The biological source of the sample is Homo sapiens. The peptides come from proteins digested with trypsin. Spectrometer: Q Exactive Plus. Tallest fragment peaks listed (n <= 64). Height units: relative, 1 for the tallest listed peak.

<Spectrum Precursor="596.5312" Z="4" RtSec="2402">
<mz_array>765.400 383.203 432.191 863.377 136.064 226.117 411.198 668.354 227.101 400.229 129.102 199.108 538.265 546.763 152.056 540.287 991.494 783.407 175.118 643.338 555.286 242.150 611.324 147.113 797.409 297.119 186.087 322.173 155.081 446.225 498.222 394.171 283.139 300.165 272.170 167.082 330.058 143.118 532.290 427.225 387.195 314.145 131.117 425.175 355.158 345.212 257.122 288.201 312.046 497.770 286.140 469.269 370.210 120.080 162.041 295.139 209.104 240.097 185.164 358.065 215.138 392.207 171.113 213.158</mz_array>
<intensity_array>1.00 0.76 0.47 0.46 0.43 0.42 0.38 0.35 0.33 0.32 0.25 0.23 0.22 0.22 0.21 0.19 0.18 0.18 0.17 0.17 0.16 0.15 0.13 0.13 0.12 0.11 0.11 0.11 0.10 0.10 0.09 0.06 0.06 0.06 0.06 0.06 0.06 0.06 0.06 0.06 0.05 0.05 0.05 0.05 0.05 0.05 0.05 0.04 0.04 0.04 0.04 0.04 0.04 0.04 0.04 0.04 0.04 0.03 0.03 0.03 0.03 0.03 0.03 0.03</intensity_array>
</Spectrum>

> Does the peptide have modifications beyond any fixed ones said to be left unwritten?
Yes - phosphorylation on S20.

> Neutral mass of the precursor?
Computed: 2382.096 Da. Method: (m/z − 1.00728) × 4.

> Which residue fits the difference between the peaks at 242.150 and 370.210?
The separation is 128.060, consistent with glutamine (Q) at residue mass 128.059.

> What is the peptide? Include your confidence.
LQQGAGLESPQGQPEPGAAS(+79.97)PQR
Chance of being right: 99%

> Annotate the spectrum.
{"143.118": "internal GL-CO", "155.081": "internal PG", "171.113": "internal GL", "175.118": "y1", "186.087": "internal QG", "199.108": "internal PE-CO", "226.117": "internal PQ", "227.101": "internal PE", "242.150": "b2", "257.122": "internal QQ", "283.139": "internal PQG", "314.145": "internal QQG", "355.158": "y6²⁺", "370.210": "b3", "383.203": "y3-NH3", "400.229": "y3", "411.198": "internal PQGQ", "427.225": "b4", "432.191": "y8²⁺", "538.265": "b6-NH3", "540.287": "y5-H3PO4", "555.286": "b6", "611.324": "y6-H3PO4", "668.354": "y7-H3PO4", "765.400": "y8-H3PO4", "797.409": "b8", "863.377": "y8", "991.494": "y10-H3PO4"}

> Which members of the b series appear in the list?
b2, b3, b4, b6 and b8.

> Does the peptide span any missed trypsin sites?
No missed sites.